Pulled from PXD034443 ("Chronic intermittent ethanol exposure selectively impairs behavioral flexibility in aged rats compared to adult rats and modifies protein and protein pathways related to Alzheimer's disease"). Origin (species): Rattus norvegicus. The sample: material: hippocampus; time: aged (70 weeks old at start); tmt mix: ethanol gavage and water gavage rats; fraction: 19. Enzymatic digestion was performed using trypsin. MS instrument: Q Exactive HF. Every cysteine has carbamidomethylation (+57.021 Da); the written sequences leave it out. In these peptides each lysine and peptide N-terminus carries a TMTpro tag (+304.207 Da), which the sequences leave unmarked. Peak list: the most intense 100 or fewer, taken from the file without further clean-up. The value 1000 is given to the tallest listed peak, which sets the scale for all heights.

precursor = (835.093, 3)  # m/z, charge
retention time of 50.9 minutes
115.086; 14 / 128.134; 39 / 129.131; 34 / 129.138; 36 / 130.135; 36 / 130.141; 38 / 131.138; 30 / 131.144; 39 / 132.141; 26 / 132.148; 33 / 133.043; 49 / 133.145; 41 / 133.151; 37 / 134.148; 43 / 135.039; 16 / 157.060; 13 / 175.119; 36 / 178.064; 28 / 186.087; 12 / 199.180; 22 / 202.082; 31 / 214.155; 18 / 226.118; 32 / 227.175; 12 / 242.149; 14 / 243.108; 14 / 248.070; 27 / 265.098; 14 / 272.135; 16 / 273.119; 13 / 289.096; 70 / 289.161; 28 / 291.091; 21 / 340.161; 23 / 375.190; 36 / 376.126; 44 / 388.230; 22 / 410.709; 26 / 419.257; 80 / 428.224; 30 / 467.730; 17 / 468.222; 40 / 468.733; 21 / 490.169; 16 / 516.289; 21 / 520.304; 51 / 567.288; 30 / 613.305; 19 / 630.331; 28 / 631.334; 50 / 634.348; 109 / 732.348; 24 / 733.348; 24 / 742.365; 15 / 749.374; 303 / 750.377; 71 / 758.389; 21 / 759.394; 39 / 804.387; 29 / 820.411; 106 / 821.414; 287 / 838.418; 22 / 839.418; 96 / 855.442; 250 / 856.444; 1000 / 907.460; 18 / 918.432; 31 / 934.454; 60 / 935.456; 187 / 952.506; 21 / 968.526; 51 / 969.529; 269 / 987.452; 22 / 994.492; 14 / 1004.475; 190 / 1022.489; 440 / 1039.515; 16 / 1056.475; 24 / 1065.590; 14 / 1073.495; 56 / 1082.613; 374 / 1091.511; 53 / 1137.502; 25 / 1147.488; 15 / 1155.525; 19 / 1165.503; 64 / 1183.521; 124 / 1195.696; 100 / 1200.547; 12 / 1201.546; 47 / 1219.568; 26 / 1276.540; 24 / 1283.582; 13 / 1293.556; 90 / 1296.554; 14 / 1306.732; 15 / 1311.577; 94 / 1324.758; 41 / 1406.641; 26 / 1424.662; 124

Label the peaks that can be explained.
y1 175.12 | y2 289.16 | y3 388.23 | y4 516.29 | y5 630.33 | y6 758.39 | y7 855.44 | y7++ 428.22 | y8 968.53 | y16++ 935.46 | b1 419.26 | b2 520.30 | b3 634.35 | b4 749.37 | b5 820.41 | b6 934.45 | y2-NH3 272.14 | y5-NH3 613.31 | y7-NH3 838.42 | b4-NH3 732.35 | int. ANS 273.12 | int. PQN 340.16 | int. SCQ 376.13 | int. PQNQ 468.22 | int. NSCQ 490.17 | int. PQNQV 567.29 | Imm-C(cam) 133.04 | reporter 128.13 | reporter 129.13 | reporter 129.14 | reporter 130.14 | reporter 130.14 | reporter 131.14 | reporter 131.14 | reporter 132.14 | reporter 132.15 | reporter 133.15 | reporter 133.15 | reporter 134.15 | b4 isotope 750.38

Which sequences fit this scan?
NTNDANSCQIIIPQNQVNR
Certainty: near certain

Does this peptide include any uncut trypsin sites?
It has none.

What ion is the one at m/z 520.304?
The peak at m/z 520.304 comes from b2, that is, the first 2 residues (NT), charge 1+.